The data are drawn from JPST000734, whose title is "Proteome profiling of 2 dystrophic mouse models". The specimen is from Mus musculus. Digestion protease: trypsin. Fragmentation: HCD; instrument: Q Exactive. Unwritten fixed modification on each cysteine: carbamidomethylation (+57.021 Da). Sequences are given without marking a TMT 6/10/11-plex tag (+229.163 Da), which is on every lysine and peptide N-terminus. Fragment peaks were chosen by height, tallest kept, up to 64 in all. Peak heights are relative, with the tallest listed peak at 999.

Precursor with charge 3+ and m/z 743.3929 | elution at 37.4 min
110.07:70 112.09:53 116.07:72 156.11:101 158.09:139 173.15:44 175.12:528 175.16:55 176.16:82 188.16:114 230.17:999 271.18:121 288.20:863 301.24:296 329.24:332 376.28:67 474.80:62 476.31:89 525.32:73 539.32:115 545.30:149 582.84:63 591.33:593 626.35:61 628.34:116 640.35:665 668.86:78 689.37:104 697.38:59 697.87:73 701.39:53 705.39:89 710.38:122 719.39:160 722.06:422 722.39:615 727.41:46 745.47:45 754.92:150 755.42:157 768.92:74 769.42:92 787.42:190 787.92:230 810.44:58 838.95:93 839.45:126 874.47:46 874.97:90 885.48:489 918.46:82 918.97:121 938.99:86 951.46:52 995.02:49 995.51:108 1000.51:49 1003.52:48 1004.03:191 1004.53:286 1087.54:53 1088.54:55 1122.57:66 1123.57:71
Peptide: VFDKESN[Deamidated]GTVM[Oxidation]GAELR (0.98)
Modified residues: deamidation on N7 and oxidation on M11
Chemical formula: C90[13C]8H160N22[15N]2O32S
Intensity explained: 69%
Bond coverage: 13 of 15
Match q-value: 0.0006
Source protein: Myosin light chain 4 (Myl4, P09541)
Location: 137-152
Explained peaks: 112.09 -> imm R-17, 158.09 -> y1-17, 175.12 -> y1, 230.17 -> whole tag, 271.18 -> y2-17, 288.20 -> y2, 301.24 -> a1, 329.24 -> b1, 474.80 -> b4(2+), 476.31 -> b2, 539.32 -> b5(2+), 545.30 -> y5, 582.84 -> b6(2+), 591.33 -> b3, 628.34 -> y6-64, 640.35 -> b7(2+), 668.86 -> b8(2+), 689.37 -> internal DKES, 710.38 -> b9-18(2+), 719.39 -> b9(2+), 722.06 -> precursor-64(3+), 722.39 -> precursor-64(3+) iso1, 727.41 -> y7-64, 768.92 -> b10(2+), 769.42 -> b10(2+) iso1, 885.48 -> y9-64, 1000.51 -> y10-64, 1087.54 -> y11-64, 1088.54 -> y11-64 iso1